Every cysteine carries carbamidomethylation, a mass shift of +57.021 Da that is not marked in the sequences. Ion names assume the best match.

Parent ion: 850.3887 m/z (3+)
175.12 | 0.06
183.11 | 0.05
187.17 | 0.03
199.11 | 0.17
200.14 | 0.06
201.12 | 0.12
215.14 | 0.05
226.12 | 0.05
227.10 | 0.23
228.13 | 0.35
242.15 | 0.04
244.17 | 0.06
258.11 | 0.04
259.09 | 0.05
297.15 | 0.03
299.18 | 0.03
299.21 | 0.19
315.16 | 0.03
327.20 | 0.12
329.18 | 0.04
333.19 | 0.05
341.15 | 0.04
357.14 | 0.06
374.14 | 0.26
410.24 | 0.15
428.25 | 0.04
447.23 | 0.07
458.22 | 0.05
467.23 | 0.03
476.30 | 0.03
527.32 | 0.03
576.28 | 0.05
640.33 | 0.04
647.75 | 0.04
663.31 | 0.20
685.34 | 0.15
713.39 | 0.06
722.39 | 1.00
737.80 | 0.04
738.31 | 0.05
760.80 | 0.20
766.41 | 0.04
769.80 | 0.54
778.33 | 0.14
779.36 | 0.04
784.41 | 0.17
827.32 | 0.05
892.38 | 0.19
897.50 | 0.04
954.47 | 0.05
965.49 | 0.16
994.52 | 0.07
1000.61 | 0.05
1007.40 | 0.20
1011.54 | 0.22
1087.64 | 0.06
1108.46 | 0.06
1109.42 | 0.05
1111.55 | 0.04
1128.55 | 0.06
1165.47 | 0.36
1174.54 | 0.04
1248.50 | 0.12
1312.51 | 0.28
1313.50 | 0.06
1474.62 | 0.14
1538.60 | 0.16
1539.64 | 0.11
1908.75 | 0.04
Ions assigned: 183.11 internal SL-H2O | 199.11 internal PE-CO | 200.14 a3 | 201.12 internal SL | 227.10 internal PE | 228.13 b3 | 242.15 internal LQ | 258.11 internal QE | 299.21 a4 | 315.16 internal AGVS | 327.20 b4 | 329.18 internal SLQ | 333.19 y2 | 341.15 internal NPE | 374.14 internal PEM[Oxidation] | 428.25 internal VSLQ | 447.23 y3 | 527.32 b6 | 576.28 y4 | 647.75 y11-H2O(2+) | 663.31 y5 | 760.80 y13-H2O(2+) | 766.41 b8-H2O | 769.80 y13(2+) | 778.33 y6 | 784.41 b8 | 892.38 y7 | 897.50 b9 | 994.52 b10-NH3 | 1007.40 y8 | 1011.54 b10 | 1108.46 y9 | 1165.47 y10 | 1248.50 y11-CH4SO | 1312.51 y11 | 1538.60 y13
Putative peptide: VAGVSLQELNPEM[Oxidation]GTDNDSENWK - 0.99
Modifications: oxidation on M13
Molecular formula: C106H165N29O42S
Monoisotopic mass: 2548.1388 Da
Precursor error: +2.2 ppm
From protein: L-lactate dehydrogenase B chain (LDHB, P07195)
Taxon: Homo sapiens
Observed mass: 2548.144 Da

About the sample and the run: Organism(s): Homo sapiens. Conditions of this sample: material: cultured cells; medium: RPMI 1640 with 10% fetal calf serum. Fragmentation method: HCD.